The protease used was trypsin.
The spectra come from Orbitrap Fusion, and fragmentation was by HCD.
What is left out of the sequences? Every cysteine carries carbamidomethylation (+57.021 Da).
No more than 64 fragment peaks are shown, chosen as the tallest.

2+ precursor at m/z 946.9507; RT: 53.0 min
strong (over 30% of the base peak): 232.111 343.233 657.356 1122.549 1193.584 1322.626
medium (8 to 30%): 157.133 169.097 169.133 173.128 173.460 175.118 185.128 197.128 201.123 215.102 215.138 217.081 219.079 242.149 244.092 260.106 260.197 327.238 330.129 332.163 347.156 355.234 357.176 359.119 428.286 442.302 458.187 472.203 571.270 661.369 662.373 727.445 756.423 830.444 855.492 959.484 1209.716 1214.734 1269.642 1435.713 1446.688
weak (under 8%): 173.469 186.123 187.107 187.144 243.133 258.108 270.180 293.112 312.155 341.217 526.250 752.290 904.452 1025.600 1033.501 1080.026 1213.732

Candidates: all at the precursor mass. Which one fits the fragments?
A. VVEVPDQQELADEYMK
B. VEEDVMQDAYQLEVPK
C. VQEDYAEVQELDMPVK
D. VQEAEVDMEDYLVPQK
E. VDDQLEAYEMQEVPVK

Candidate E, VDDQLEAYEMQEVPVK.

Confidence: 99%
Ion assignments: 343.233 = y3 | 442.302 = y4 | 830.444 = y7 | 959.484 = y8 | 1122.549 = y9 | 1193.584 = y10 | 1322.626 = y11 | 1435.713 = y12 | 215.102 = b2 | 330.129 = b3 | 458.187 = b4 | 571.270 = b5 | 187.107 = a2 | 357.176 = internal-DQL | 359.119 = internal-DDQ | 472.203 = internal-DDQL